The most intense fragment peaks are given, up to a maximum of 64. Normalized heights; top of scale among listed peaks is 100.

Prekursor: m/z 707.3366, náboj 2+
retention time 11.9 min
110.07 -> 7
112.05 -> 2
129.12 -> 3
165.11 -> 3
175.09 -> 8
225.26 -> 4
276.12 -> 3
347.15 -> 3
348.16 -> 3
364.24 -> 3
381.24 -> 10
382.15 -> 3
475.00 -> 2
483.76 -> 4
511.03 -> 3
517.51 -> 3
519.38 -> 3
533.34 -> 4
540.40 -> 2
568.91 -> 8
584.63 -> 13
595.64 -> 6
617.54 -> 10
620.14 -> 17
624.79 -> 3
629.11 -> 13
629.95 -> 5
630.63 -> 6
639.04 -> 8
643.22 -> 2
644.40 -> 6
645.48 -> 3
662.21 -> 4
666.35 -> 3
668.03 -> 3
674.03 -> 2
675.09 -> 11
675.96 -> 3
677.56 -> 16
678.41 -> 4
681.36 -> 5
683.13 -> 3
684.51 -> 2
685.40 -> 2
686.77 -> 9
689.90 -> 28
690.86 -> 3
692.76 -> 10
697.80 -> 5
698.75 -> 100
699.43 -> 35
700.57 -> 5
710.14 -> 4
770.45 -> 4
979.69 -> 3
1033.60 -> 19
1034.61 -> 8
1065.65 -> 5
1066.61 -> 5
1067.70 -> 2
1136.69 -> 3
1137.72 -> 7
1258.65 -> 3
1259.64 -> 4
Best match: HSRPSC(cam)PSGVSSR
ID confidence: 0.98
Modified residues: carbamidomethylation on C6 | Molecular formula: C55H92N22O20S | Precursor error: +0.5 ppm | Share of listed intensity explained: 36% | Bond coverage: 5 of 12 | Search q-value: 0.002 | From protein: Uncharacterized protein (TGME49_234250, S8ETW5) | Protein's organism: Toxoplasma gondii | Order taken from the database: P4-V10
Peak assignments: 698.75: precursor-H2O^2 | 1033.60: y10 | 381.24: b3 | 639.04: y12^2 | 175.09: y1 | 1034.61: y10 M+1 | 1065.65: b10 | 225.26: b2 | 1259.64: y12-NH3 | 364.24: b3-NH3 | 1258.65: y12-H2O | 382.15: b3 M+1 | 517.51: y10^2

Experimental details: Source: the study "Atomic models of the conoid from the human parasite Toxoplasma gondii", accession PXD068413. The sample under study is from Toxoplasma gondii. Cleaved with trypsin. MS instrument: Orbitrap Eclipse. Fragment tolerance: 0.5 m/z.